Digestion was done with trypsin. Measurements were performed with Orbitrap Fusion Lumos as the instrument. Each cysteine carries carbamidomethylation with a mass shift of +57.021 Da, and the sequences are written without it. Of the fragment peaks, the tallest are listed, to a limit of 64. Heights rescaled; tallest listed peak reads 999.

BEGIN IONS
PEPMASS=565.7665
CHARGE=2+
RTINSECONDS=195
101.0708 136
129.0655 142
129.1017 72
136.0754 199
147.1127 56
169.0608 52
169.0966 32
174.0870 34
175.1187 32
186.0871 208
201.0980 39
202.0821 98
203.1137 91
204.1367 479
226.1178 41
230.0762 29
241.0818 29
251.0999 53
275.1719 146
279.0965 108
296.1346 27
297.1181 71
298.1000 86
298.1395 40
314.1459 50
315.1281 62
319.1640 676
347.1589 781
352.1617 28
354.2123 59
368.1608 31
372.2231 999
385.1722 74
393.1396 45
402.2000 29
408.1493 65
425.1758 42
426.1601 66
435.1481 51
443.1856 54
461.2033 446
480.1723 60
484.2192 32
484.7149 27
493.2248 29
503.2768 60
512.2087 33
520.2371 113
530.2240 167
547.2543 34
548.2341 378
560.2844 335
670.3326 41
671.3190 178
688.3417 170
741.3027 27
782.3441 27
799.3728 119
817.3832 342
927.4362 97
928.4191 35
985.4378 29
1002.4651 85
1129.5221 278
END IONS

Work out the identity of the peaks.
101.07 a2, 129.07 b2, 129.10 y1-18, 147.11 y1, 169.10 internal-PA, 186.09 b3, 204.14 y2, 226.12 internal-PAG, 275.17 y3, 296.13 b4-18, 297.12 b4-17, 314.15 b4, 315.13 internal-GQE, 354.21 y4-18, 372.22 y4, 425.18 b5-18, 426.16 b5-17, 443.19 b5, 493.22 y10-17(2+), 560.28 y6, 671.32 y7-17, 688.34 y7, 741.30 b8-18, 799.37 y8-18, 817.38 y8, 927.44 y9-18, 928.42 y9-17, 985.44 y10-17, 1002.47 y10

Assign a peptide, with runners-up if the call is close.
GAGQEQGMPAGK, almost certain

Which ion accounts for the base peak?
At m/z 372.2231: y4, corresponding to the last 4 residues (PAGK), charge 1+.

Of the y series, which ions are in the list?
y1, y2, y3, y4, y6, y7, y8 and y10.

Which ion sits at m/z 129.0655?
The signal at m/z 129.0655 is annotated b2: the first 2 residues (GA), charge 1+.